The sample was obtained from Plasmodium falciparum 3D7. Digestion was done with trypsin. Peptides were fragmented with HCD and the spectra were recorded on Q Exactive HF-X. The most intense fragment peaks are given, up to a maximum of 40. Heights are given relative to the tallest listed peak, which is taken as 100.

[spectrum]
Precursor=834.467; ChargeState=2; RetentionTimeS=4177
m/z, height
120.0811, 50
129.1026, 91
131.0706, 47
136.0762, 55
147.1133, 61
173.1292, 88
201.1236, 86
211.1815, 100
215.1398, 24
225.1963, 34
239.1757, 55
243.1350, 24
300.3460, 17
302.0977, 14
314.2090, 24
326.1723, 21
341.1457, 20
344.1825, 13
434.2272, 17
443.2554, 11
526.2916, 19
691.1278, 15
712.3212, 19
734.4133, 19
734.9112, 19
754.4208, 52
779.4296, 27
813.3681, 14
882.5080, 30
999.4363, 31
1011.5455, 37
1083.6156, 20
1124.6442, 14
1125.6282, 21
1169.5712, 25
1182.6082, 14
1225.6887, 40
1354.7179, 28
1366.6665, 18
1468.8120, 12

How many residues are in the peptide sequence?
Peptide length = 14 residues.

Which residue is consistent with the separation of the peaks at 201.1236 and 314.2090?
Subtraction gives 113.0854, which matches the residue mass of leucine or isoleucine (L/I) (113.0841).

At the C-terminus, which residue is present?
K = lysine.

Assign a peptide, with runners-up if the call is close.
SIIETIEKPYSFIK
Estimated confidence: 99%
Alternative assignments: none

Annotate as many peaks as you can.
129.1026 (y1-H2O); 173.1292 (a2); 201.1236 (b2); 147.1133 (y1); 136.0762 (imm Y); 754.4208 (y6); 120.0811 (imm F); 1225.6887 (y10); 1011.5455 (y8); 882.5080 (y7); 1354.7179 (y11); 314.2090 (b3); 243.1350 (int. IE); 215.1398 (int. TI); 326.1723 (int. IET-H2O); 734.9112 (y12++ M+1); 526.2916 (b5-H2O); 734.4133 (y12++); 1124.6442 (y9); 344.1825 (int. IET); 443.2554 (b4)

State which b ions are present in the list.
b2, b3 and b4.

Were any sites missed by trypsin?
It has none.

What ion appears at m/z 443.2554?
The peak at m/z 443.2554 is the ion b4, which here means the first 4 residues (SIIE), charge 1+.

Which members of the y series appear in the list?
y1, y6, y7, y8, y9, y10, y11 and y12.